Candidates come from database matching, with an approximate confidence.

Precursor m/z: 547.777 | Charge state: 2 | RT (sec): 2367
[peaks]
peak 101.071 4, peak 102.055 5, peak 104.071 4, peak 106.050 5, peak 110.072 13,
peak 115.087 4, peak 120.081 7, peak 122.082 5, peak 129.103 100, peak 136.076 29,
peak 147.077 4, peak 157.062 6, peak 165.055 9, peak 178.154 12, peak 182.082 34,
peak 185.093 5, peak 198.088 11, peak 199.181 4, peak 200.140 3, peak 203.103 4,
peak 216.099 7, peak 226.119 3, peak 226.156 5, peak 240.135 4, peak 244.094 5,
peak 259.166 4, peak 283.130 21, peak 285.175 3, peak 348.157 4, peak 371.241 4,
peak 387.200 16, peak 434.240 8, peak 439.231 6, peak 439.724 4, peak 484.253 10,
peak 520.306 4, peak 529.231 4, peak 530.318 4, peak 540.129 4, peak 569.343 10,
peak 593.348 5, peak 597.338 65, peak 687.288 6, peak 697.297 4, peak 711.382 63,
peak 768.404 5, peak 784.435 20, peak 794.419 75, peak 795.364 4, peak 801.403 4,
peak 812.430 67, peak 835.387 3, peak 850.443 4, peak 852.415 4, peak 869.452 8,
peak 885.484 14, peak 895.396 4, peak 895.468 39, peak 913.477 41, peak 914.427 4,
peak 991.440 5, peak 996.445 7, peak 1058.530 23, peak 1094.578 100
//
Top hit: RTEPINTTY (prob. 0.99)
Calculated mass: 1093.5404 Da
Explained intensity: 55%
Bonds covered: 6 of 8
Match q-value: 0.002
Species: Homo sapiens
Observed mass: 1093.539 Da
Order taken from the database: R1-E3
Explained peaks:
m/z 794.419: b(7)-H2O
m/z 812.430: b(7)
m/z 597.338: b(5)
m/z 711.382: b(6)
m/z 913.477: b(8)
m/z 895.468: b(8)-H2O
m/z 182.082: y(1)
m/z 136.076: imm Y
m/z 283.130: y(2)
m/z 784.435: a(7)
m/z 387.200: b(3)
m/z 885.484: a(8)
m/z 198.088: int. NT-H2O
m/z 569.343: a(5)
m/z 484.253: b(4)
m/z 216.099: int. NT
m/z 102.055: imm E
m/z 185.093: int. TT-H2O
m/z 203.103: int. TT

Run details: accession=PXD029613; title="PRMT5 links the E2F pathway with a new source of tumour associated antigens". The specimen is from Homo sapiens. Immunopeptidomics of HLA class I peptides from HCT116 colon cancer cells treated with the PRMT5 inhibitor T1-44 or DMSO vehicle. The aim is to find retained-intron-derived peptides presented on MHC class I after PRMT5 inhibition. Recorded for this sample: strain: HCT116; material: colon cancer cells. Peptides analyzed as is, no protease digest. Instrument = Orbitrap Fusion Lumos.